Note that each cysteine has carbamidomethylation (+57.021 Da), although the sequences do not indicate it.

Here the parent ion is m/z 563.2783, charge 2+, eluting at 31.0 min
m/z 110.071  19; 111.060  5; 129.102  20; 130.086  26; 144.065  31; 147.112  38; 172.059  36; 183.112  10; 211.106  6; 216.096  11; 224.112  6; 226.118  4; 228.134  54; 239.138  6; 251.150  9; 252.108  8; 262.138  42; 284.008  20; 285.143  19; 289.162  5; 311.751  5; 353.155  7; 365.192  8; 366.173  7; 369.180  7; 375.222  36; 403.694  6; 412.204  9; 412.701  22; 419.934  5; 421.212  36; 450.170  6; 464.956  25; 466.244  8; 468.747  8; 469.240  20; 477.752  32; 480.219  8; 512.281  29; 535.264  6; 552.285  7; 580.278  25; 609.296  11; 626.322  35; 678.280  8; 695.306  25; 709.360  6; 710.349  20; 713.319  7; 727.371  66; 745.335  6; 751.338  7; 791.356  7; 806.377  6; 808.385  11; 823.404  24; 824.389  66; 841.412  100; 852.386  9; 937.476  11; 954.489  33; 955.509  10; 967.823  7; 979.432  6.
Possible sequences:
1. [Acetyl]-EINTNHLDK 99%
Modifications: acetylation on the N-terminus
Formula: C47H76N14O18
Calculated monoisotopic mass: 1124.5462 Da
Explained intensity: 78%
From protein: Isopentenyl-diphosphate Delta-isomerase 1 (IDI1, Q13907)
Location: 3-11
Taxon: Homo sapiens
Observed mass: 1124.542 Da
Fragment ions:
* 841.412 = y7
* 824.389 = y7-NH3
* 727.371 = y6
* 228.134 = IN internal
* 262.138 = y2
* 147.112 = y1
* 172.059 = b1
* 375.222 = y3
* 421.212 = y7++
* 626.322 = y5
* 954.489 = y8
* 477.752 = y8++
* 144.065 = a1
* 512.281 = y4
* 130.086 = y1-NH3
* 823.404 = y7-H2O
* 412.701 = y7-NH3++
* 469.240 = y8-NH3++
* 710.349 = y6-NH3
* 129.102 = y1-H2O
* 285.143 = b2
* 110.071 = immonium H
* 216.096 = NT internal
* 609.296 = y5-NH3
* 937.476 = y8-NH3
* 412.204 = y7-H2O++
* 251.150 = HL internal
* 365.192 = NHL internal
* 480.219 = NHLD internal
* 468.747 = y8-H2O++
* 252.108 = NH internal
* 751.338 = b6
* 366.173 = HLD internal
* 353.155 = TNH internal
* 709.360 = y6-H2O
* 224.112 = NH-CO internal

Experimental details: The biological material was derived from Homo sapiens. The peptide ions were fragmented by HCD.